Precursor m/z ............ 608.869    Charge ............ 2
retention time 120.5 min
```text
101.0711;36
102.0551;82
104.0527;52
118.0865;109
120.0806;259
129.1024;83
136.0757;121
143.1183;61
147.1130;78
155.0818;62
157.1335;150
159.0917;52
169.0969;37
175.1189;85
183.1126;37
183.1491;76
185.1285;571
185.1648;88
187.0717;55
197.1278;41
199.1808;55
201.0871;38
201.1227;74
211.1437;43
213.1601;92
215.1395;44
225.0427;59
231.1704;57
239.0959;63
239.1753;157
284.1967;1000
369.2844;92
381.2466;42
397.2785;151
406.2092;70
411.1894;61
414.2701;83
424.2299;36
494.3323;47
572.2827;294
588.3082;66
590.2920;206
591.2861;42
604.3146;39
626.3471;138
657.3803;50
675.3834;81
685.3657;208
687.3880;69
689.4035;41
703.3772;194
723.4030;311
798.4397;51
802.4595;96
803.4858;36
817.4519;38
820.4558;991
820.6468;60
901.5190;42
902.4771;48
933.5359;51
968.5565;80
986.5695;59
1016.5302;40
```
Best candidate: ALVLPPPGGPSIV (99%)
Matched intensity: 55% | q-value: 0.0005 | Neutral mass: 1215.723 Da
Marked peaks: b3 (284.1967) | y9 (820.4558) | b2 (185.1285) | y8 (723.4030) | b4 (397.2785) | a2 (157.1335) | y7 (626.3471) | y1 (118.0865) | y2-H2O (213.1601) | a4 (369.2844) | b11-H2O (968.5565) | internal LP-CO (183.1491) | internal SI (201.1227) | internal PPPGG (406.2092) | internal PG (155.0818) | b11 (986.5695) | y2 (231.1704) | y10 (933.5359) | b5 (494.3323) | internal LP (211.1437) | internal SI-H2O (183.1126)

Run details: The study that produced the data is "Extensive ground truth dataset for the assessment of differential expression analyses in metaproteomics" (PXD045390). The protease used was trypsin. The mass spectrometer used was Orbitrap Exploris 480, with HCD as the fragmentation method.